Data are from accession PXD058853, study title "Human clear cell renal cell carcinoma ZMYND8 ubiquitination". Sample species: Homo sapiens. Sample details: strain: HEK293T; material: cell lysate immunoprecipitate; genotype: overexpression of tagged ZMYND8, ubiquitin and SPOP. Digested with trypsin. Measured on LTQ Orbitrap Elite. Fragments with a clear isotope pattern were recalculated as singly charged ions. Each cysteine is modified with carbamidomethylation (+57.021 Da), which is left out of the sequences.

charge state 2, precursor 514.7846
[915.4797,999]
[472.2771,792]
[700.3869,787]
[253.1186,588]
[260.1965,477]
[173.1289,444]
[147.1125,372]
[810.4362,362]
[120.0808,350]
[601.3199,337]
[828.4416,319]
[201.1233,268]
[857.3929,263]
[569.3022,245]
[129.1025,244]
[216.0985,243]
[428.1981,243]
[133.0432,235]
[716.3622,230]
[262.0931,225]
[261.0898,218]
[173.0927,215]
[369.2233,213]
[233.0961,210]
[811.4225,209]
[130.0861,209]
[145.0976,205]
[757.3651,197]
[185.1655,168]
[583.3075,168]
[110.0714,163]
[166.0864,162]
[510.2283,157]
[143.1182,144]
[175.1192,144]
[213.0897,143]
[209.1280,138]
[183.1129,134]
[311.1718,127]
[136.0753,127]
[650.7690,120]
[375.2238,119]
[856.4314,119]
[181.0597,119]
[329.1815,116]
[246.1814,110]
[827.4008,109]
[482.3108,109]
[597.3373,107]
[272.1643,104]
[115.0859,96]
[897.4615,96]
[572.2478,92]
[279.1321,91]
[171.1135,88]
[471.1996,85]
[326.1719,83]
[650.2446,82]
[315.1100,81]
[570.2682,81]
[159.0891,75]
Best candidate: ISQVEPDIK
Estimated probability: 99%
Modified residues: none | Formula: C45H77N11O16 | Intensity explained: 51% | Bonds covered: 8 of 8 | Protein match: ATP-dependent RNA helicase DDX1 (DDX1, Q92499) | Position in protein: 670-678 | Peptide ends: one end was not made by the enzyme
Peak identities: 129.1025: y1-18, 130.0861: y1-17, 147.1125: y1, 173.1289: a2, 183.1129: b2-18, 201.1233: b2, 216.0985: internal SQ, 260.1965: y2, 311.1718: b3-18, 326.1719: internal VEP, 329.1815: b3, 375.2238: y3, 472.2771: y4, 583.3075: y5-18, 601.3199: y5, 700.3869: y6, 810.4362: y7-18, 811.4225: y7-17, 828.4416: y7, 897.4615: y8-18, 915.4797: y8